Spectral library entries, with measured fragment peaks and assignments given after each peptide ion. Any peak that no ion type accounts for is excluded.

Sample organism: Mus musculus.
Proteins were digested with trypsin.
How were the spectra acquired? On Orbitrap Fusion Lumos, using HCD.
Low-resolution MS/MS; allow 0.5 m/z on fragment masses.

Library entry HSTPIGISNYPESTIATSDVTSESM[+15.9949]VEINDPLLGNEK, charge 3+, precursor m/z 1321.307
326.20	12	b_3
447.22	72	y_4
536.25	30	b_5
560.24	29	y_5
706.38	46	b_7
707.33	15	b_7 isotope
770.39	92	y_7
771.38	36	y_7 isotope
885.49	41	y_8
886.49	19	y_8 isotope
907.42	17	b_9
999.45	68	y_9
1000.44	30	y_9 isotope
1070.50	100	b_10
1071.47	55	b_10 isotope
1112.57	46	y_10
1113.56	23	y_10 isotope
1241.59	65	y_11
1242.58	40	y_11 isotope
1296.57	15	b_12
1297.62	14	b_12 isotope
1340.66	31	y_12
1341.67	19	y_12 isotope
1447.05	15	y_27 2+
1487.64	15	y_13
1574.71	30	y_14
1575.65	24	y_14 isotope
1597.68	34	b_15
1598.70	26	b_15 isotope
1668.75	24	b_16
1669.75	23	b_16 isotope
1790.74	18	y_16
1791.74	14	y_16 isotope
1891.80	15	y_17
1892.82	16	y_17 isotope
ID confidence: 99%

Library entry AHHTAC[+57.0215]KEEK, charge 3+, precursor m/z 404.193
110.05	38	imm(H)
129.12	100	y_1-H2O
147.06	53	y_1
209.18	80	b_2
276.21	59	y_2
346.14	42	b_3
347.07	58	y_5 2+
398.42	98	p-H2O 3+
501.80	58	y_8 2+
ID confidence: 98%

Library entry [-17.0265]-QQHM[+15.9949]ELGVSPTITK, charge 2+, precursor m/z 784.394
129.12	26	y_1-H2O
147.13	27	y_1
248.17	53	y_2
361.20	18	y_3
377.11	34	b_3
524.16	38	b_4
559.20	56	y_5
646.31	57	y_6
647.24	21	y_6 isotope
653.29	34	b_5
665.20	35	y_12 2+
766.35	100	b_6
775.29	56	p-H2O 2+
802.42	59	y_8
823.25	24	b_7
915.48	30	y_9
922.41	55	b_8
1009.31	24	b_9
1044.54	30	y_10
1045.53	20	y_10 isotope
1191.54	25	y_11
ID confidence: 99%